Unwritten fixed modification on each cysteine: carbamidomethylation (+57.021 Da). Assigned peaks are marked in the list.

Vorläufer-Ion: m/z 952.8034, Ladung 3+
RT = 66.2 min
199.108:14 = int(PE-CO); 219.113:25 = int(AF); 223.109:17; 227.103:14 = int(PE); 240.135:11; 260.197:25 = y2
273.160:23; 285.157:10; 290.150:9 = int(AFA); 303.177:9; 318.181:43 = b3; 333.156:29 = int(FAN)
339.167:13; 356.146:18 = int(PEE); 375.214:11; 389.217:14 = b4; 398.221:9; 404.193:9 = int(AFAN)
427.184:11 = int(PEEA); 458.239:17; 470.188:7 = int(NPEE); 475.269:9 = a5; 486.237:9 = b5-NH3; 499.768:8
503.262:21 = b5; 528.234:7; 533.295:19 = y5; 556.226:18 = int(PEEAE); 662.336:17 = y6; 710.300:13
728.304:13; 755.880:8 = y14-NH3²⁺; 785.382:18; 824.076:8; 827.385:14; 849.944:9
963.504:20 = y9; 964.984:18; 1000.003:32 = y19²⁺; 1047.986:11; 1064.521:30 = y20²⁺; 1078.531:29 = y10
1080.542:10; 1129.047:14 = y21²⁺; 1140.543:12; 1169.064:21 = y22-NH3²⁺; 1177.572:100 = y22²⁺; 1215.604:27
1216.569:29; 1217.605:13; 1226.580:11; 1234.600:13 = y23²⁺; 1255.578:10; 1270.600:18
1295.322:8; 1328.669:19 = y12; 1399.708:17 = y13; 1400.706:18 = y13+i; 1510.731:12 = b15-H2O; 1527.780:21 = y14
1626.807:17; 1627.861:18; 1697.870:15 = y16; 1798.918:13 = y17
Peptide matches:
  VAFANPEEAETAVQALHDSTIEGTDLK (firm, 99%)
PTMs: none; Mass error: +2.1 ppm; Share of listed intensity explained: 63%; Bond coverage: 16 of 26; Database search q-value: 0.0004; Peptide ends: one end was not made by the enzyme

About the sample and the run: Digestion enzyme: trypsin. Fragmentation method: HCD.